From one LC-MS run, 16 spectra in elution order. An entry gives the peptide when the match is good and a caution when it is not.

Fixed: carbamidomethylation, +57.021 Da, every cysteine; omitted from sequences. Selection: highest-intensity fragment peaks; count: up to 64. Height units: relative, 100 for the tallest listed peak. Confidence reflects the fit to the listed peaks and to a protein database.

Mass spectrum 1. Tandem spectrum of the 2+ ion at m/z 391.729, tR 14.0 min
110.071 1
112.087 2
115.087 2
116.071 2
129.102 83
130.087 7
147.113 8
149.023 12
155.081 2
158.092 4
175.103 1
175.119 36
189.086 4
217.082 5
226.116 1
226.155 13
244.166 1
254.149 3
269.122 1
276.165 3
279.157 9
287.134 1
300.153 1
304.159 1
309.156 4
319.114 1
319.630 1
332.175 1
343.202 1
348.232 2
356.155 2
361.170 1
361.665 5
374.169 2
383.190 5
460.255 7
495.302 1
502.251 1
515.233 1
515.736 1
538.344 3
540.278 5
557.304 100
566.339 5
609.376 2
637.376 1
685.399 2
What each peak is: Imm-R-NH3 (112.087), internal PG (155.081), y1-NH3 (158.092), y1 (175.119), b2 (226.155), internal PGV (254.149), y5^2 (279.157), y2-NH3 (287.134), y2 (304.159), y6^2 (343.202), internal PGVE (383.190), y4 (460.255), y5-NH3 (540.278), y5 (557.304), y6 (685.399)
Sequence: PKPGVER
Certainty: leaning, 80%
Lower-ranked matches: KPDVPAR (doubtful, 15%)
Different peptides fit this precursor.

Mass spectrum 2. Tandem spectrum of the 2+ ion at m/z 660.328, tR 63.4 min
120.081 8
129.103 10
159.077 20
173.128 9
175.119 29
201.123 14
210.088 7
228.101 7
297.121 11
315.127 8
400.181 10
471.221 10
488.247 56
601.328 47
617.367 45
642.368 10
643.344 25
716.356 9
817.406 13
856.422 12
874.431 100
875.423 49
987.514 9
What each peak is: b2 (159.077), internal SL-CO (173.128), y1 (175.119), internal SL (201.123), b3-H2O (228.101), b4-H2O (315.127), y4-NH3 (471.221), y4 (488.247), y5 (601.328), y6 (716.356), y7 (817.406), y8-H2O (856.422), y8 (874.431), y9 (987.514)
Sequence: GTSSLGTDIPSER
Certainty: confident, 99%
Formula: C53H90N16O23
Calculated mass: 1318.6365 Da
Share of listed intensity explained: 66%

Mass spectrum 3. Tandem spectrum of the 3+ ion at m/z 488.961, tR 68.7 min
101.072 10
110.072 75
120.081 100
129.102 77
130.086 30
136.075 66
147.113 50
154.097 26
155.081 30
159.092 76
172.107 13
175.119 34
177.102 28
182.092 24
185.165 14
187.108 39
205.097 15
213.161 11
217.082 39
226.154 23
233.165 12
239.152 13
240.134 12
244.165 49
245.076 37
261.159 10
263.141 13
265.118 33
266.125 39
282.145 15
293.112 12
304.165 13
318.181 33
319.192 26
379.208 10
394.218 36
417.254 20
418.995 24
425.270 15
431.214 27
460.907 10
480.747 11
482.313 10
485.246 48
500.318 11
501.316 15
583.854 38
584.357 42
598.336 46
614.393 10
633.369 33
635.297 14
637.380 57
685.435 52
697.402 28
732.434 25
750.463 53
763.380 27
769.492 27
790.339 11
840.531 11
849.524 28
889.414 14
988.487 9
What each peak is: a1 (101.072), Imm-H (110.072), Imm-F (120.081), y1-H2O (129.102), y1-NH3 (130.086), y1 (147.113), a2 (172.107), b2-H2O (182.092), y2-H2O (226.154), y2 (244.165), b3-NH3 (282.145), internal VGF (304.165), internal GFL (318.181), y5^2 (319.192), internal IHQ (379.208), internal HQK (394.218), y7^2 (425.270), b5-H2O (485.246), y4 (500.318), y10^2 (583.854), y10^2 iso1 (584.357), b6-H2O (598.336), y5 (637.380), b7-H2O (697.402), y6 (750.463), y7 (849.524)
Sequence: QAVGFLVIHQKPK
Certainty: confident, 99%
Formula: C69H113N19O16
Calculated mass: 1463.8613 Da
Share of listed intensity explained: 51%

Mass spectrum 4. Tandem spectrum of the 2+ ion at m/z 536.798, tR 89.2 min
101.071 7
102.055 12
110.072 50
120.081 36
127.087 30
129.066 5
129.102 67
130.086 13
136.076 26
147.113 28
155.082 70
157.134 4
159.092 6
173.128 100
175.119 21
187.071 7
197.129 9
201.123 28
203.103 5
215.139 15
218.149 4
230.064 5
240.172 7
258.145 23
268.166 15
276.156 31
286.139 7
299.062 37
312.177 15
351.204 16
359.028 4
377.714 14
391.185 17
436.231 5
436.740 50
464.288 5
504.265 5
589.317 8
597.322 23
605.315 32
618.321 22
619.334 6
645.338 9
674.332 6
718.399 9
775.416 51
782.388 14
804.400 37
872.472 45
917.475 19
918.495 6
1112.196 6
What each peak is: Imm-E (102.055), y1-H2O (129.102), y1-NH3 (130.086), y1 (147.113), a2 (173.128), b2 (201.123), y2-H2O (258.145), internal LPG (268.166), y2 (276.156), y3 (391.185), y8^2 (436.740), y4 (504.265), internal PGITID (597.322), y5 (605.315), y6 (718.399), y7 (775.416), y8 (872.472)
Sequence: SLPGITIDEK
Certainty: confident, 99%
Formula: C47H81N11O17
Calculated mass: 1071.5812 Da
Share of listed intensity explained: 50%

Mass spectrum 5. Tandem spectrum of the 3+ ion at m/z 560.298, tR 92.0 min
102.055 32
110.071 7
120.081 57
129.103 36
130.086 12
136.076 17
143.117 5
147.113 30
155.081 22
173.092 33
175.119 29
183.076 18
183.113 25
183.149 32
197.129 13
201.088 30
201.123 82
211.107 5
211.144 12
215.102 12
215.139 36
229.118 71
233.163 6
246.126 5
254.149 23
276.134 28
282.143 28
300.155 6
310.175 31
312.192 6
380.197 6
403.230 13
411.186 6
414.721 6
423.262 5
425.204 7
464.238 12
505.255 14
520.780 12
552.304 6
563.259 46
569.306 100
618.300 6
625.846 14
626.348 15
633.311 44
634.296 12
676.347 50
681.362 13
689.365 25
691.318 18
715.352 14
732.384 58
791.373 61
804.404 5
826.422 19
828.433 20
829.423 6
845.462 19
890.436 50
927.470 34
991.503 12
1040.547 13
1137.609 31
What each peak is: a1 (102.055), Imm-H (110.071), y1-H2O (129.103), y1-NH3 (130.086), Imm-Y (136.076), y1 (147.113), a2 (173.092), b2-H2O (183.076), b2 (201.088), b3-H2O (282.143), b3 (300.155), y2 (310.175), internal PLT (312.192), b4-H2O (411.186), y3 (423.262), y7^2 (464.238), y8^2 (520.780), y4 (552.304), y9^2 (569.306), y10^2 (625.846), y10^2 iso1 (626.348), b12-H2O^2 (676.347), y11-H2O^2 (681.362), y5 (689.365), internal PLTHHE (715.352), y6 (826.422), y7 (927.470), y8 (1040.547), y9 (1137.609)
Sequence: EAVELPLTHHELYK
Certainty: confident, 99%
Formula: C77H119N19O23
Calculated mass: 1677.8726 Da
Share of listed intensity explained: 43%
Further peaks fit a co-eluting peptide: EVVDLCLDR [z=2] - y1 (175.119), b2 (229.118), y3 (403.230), y4 (563.259), y6 (791.373), y7 (890.436)

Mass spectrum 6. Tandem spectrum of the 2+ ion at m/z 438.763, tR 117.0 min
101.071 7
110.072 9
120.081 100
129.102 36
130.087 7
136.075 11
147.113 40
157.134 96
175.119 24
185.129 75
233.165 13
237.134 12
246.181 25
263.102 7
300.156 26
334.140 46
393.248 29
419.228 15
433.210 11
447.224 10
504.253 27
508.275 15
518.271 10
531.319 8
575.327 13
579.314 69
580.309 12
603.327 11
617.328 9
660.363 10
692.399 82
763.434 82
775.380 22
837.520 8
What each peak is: Imm-F (120.081), y1-H2O (129.102), y1-NH3 (130.087), y1 (147.113), a2 (157.134), b2 (185.129), y2 (246.181), internal DF (263.102), internal LAD (300.156), internal ADF (334.140), y3 (393.248), internal ADFV (433.210), internal LADF (447.224), y4 (508.275), y5 (579.314), y6 (692.399), y7 (763.434)
Sequence: LALADFVK
Certainty: confident, 99%
Formula: C42H69N9O11
Calculated mass: 875.5117 Da
Share of listed intensity explained: 77%

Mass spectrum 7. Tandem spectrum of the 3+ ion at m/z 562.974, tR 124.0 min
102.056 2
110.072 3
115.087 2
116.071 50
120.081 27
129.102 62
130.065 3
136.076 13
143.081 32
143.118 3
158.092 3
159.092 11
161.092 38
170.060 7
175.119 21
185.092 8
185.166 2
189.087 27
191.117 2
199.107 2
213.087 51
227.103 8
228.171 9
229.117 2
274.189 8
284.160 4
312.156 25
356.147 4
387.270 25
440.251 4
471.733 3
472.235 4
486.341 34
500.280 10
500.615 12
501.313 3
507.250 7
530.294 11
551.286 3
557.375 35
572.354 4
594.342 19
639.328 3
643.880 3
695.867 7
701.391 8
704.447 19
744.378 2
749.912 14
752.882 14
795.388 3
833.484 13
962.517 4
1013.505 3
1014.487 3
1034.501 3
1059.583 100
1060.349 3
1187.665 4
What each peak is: Imm-E (102.056), Imm-F (120.081), y1-NH3 (158.092), a2 (161.092), y1 (175.119), internal PD-CO (185.092), b2 (189.087), internal TP (199.107), internal PD (213.087), internal PE (227.103), internal VK (228.171), y2 (274.189), internal PDV (312.156), internal PEE (356.147), y3 (387.270), internal PDVK (440.251), y4 (486.341), y13^3 (500.280), y13^3 iso1 (500.615), y9^2 (530.294), y5 (557.375), y10^2 (594.342), y11^2 (643.880), y12^2 (701.391), y6 (704.447), y13^2 (749.912), y7 (833.484), y8 (962.517), y9 (1059.583), y10 (1187.665)
Sequence: STPDVKPEEFAVLVR
Certainty: confident, 99%
Formula: C76H123N19O24
Calculated mass: 1685.8988 Da
Share of listed intensity explained: 68%

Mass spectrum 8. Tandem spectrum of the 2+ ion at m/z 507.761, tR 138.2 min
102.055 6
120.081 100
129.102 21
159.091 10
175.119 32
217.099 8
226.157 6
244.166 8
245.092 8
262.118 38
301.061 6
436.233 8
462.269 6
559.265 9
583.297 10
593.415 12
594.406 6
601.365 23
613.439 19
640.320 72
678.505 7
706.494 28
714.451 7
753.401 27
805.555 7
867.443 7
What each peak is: Imm-F (120.081), y1 (175.119), b2-NH3 (245.092), b2 (262.118), y3 (436.233), y4 (583.297), y5 (640.320), y6 (753.401), y7 (867.443)
Sequence: FNIGFFNR
Certainty: confident, 99%
Formula: C49H67N13O11
Calculated mass: 1013.5083 Da
Share of listed intensity explained: 61%

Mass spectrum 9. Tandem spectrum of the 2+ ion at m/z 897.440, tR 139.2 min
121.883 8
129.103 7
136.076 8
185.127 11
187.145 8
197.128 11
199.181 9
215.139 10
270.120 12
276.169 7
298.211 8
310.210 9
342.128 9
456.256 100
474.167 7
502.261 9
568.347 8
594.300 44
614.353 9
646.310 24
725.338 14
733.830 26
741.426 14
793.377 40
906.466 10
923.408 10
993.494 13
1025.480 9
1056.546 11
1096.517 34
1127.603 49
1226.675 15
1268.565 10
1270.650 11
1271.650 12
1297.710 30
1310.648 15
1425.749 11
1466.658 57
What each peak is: a2 (187.145), b2-H2O (197.128), b2 (215.139), y2 (276.169), b3-H2O (310.210), internal PTCD (474.167), y4 (502.261), y6 (646.310), y13^2 (733.830), y7 (793.377), y8 (906.466), y9 (993.494), y11 (1268.565), y13 (1466.658)
Sequence: ITIPTCDSIFGSPETR
Certainty: confident, 99%
Formula: C77H124N20O27S
Calculated mass: 1792.8666 Da
Share of listed intensity explained: 34%

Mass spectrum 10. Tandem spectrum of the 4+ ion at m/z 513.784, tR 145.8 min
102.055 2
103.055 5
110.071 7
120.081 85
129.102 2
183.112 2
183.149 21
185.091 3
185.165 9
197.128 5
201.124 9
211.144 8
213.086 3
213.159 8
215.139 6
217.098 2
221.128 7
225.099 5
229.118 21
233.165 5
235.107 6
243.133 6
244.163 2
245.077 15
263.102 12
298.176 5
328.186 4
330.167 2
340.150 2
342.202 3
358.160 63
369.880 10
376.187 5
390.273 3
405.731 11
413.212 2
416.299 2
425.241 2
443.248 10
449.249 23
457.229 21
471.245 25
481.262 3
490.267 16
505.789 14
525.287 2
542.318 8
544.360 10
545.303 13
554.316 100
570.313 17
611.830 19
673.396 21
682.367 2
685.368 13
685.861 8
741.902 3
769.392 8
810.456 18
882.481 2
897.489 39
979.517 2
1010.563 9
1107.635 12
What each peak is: Imm-E (102.055), Imm-H (110.071), Imm-F (120.081), y1-H2O (129.102), internal PL-CO (183.149), internal DP-CO (185.091), internal IV-CO (185.165), a2 (201.124), internal PL (211.144), internal DP (213.086), internal IV (213.159), internal EI-CO (215.139), internal SH (225.099), b2 (229.118), internal FD-CO (235.107), internal EI (243.133), internal DE (245.077), internal FD (263.102), internal PLS (298.176), a3 (330.167), b3-H2O (340.150), internal EIV (342.202), b3 (358.160), y9^3 (369.880), internal IFD (376.187), y6^2 (405.731), y3 (416.299), a4 (443.248), y7^2 (449.249), internal DEIV (457.229), b4 (471.245), y8^2 (505.789), a5 (542.318), y4 (544.360), y9^2 (554.316), b5 (570.313), y10^2 (611.830), y5 (673.396), y11^2 (685.368), y12^2 (741.902), y6 (810.456), y7 (897.489), y8 (1010.563), y9 (1107.635)
Sequence: LDEIVIFDPLSHEQLRK
Certainty: confident, 99%
Formula: C93H150N24O28
Calculated mass: 2051.1051 Da
Share of listed intensity explained: 88%

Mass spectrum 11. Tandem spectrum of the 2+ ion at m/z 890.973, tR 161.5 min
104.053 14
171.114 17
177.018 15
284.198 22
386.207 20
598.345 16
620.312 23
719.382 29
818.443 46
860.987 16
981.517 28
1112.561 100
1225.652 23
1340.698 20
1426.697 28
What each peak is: Imm-M (104.053), b2 (171.114), b3 (284.198), internal IASN (386.207), y5 (620.312), y6 (719.382), y7 (818.443), y8 (981.517), y9 (1112.561), y10 (1225.652), y12 (1426.697)
Sequence: AVIASNIMYVVGQYPR
Certainty: confident, 99%
Formula: C81H129N21O22S
Calculated mass: 1779.9342 Da
Share of listed intensity explained: 84%

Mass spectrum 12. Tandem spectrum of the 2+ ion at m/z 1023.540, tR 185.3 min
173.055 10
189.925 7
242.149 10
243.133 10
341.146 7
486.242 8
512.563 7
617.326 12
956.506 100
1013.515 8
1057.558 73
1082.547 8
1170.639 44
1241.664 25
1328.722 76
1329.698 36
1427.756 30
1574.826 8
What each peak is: b3 (242.149), internal LE (243.133), y6 (617.326), y9 (956.506), y10 (1057.558), y11 (1170.639), y12 (1241.664), y13 (1328.722), y14 (1427.756), y15 (1574.826)
Sequence: GALETFVSALTPIETSQGPK
Certainty: fairly confident, 90%
Formula: C91H148N22O31
Calculated mass: 2045.0681 Da
Share of listed intensity explained: 81%

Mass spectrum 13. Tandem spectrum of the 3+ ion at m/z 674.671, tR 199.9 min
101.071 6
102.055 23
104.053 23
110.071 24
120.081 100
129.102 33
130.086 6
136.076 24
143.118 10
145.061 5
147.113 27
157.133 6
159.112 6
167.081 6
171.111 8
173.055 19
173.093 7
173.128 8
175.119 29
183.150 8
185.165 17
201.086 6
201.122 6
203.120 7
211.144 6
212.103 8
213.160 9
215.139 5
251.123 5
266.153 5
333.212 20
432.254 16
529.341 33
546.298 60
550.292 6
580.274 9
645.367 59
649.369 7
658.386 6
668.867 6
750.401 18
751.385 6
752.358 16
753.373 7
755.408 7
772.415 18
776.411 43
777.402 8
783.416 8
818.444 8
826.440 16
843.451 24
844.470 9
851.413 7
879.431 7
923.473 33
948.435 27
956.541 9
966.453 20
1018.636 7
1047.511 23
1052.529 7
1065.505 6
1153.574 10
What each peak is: Imm-E (102.055), Imm-M (104.053), Imm-F (120.081), a2 (145.061), b2 (173.055), internal AT (173.093), internal TV-CO (173.128), y1 (175.119), internal TV (201.122), internal GPG (212.103), internal TL (215.139), y4 (432.254), y5 (546.298), b7-H2O (580.274), y6 (645.367), b9-H2O (752.358), y7 (776.411), b10-H2O (851.413), y8 (923.473), y9 (1052.529), y10 (1153.574)
Sequence: DGPGGTLATVTEFMVNGSLR
Certainty: fairly confident, 90%
Formula: C86H140N24O30S
Calculated mass: 2020.9888 Da
Share of listed intensity explained: 48%

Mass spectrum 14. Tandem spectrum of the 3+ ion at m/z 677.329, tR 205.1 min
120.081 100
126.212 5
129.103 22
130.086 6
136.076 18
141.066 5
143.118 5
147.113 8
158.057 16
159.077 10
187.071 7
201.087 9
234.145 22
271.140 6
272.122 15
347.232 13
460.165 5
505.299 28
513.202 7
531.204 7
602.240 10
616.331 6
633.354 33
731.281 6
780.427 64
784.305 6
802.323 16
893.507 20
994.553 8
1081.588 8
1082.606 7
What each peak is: Imm-F (120.081), y1-H2O (129.103), y1-NH3 (130.086), y1 (147.113), a2 (159.077), b2 (187.071), internal AE (201.087), y2 (234.145), internal AAE (272.122), y3 (347.232), b5 (460.165), y5 (505.299), b6-H2O (513.202), b6 (531.204), b7 (602.240), y6-NH3 (616.331), y6 (633.354), b8 (731.281), y7 (780.427), b9-H2O (784.305), b9 (802.323), y8 (893.507), y9 (994.553), y10 (1081.588)
Sequence: ADDGTAAEAFSTLFQSALSK
Certainty: confident, 99%
Formula: C88H136N22O33
Calculated mass: 2028.9640 Da
Share of listed intensity explained: 88%

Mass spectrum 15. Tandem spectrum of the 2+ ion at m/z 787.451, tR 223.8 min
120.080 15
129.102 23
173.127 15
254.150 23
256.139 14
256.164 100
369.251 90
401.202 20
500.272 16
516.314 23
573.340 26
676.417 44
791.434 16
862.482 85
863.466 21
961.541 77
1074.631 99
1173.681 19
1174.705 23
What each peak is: Imm-F (120.080), b3-H2O (254.150), b4 (401.202), b5 (500.272), y5 (676.417), y6 (791.434), y7 (862.482), y8 (961.541), y9 (1074.631), y10 (1173.681)
Sequence: ASLEVLVADLQFLR
Certainty: fairly confident, 90%
Formula: C72H120N18O21
Calculated mass: 1572.8875 Da
Share of listed intensity explained: 55%

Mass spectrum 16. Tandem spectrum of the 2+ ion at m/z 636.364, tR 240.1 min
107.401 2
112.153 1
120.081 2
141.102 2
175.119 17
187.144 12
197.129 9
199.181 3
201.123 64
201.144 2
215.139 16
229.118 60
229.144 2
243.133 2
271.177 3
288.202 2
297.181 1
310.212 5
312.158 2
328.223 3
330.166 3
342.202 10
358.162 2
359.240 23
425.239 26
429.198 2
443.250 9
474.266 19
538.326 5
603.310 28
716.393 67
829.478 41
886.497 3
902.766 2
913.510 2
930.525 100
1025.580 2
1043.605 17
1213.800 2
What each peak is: y1 (175.119), internal IT-CO (187.144), internal IT-H2O (197.129), a2 (201.123), internal IT (215.139), b2 (229.118), internal LE (243.133), y2-NH3 (271.177), y2 (288.202), internal LIT-H2O (310.212), internal LIT (328.223), b3 (342.202), internal LED (358.162), y3 (359.240), b4-H2O (425.239), internal LEDA (429.198), b4 (443.250), y4 (474.266), b5-H2O (538.326), y5 (603.310), y6 (716.393), y7 (829.478), y8 (930.525), y9 (1043.605)
Sequence: DLITILEDAIR
Certainty: confident, 99%
Formula: C56H98N14O19
Calculated mass: 1270.7133 Da
Share of listed intensity explained: 95%

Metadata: Proteins were cut into peptides with trypsin. Data acquired on Q Exactive.